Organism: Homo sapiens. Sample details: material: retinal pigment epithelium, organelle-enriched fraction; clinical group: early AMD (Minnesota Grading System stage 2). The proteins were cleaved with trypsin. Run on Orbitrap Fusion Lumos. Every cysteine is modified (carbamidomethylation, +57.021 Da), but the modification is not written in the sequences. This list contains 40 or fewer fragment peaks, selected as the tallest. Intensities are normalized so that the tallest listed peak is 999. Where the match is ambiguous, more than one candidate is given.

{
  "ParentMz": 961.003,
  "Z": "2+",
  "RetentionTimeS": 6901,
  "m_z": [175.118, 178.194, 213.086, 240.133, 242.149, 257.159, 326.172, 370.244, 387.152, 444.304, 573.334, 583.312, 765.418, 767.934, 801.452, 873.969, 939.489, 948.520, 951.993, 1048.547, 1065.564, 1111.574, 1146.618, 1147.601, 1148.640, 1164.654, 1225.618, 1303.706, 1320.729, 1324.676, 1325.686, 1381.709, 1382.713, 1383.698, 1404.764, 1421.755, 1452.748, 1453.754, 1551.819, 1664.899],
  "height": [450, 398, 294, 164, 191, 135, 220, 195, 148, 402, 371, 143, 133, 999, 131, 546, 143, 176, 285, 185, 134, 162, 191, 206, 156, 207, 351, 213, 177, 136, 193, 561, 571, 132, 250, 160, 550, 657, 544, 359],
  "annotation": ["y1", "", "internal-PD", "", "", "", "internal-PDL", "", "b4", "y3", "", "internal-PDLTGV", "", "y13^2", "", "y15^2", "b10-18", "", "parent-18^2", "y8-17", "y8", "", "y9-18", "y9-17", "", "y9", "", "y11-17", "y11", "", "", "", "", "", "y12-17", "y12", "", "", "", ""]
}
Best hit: SSPDLTGVVTIYEDLRR
ID confidence: secure
Elemental formula: C83H137N23O29
Calculated monoisotopic mass: 1919.9953 Da
Cleavages seen: 8 of 16
Organism: Homo sapiens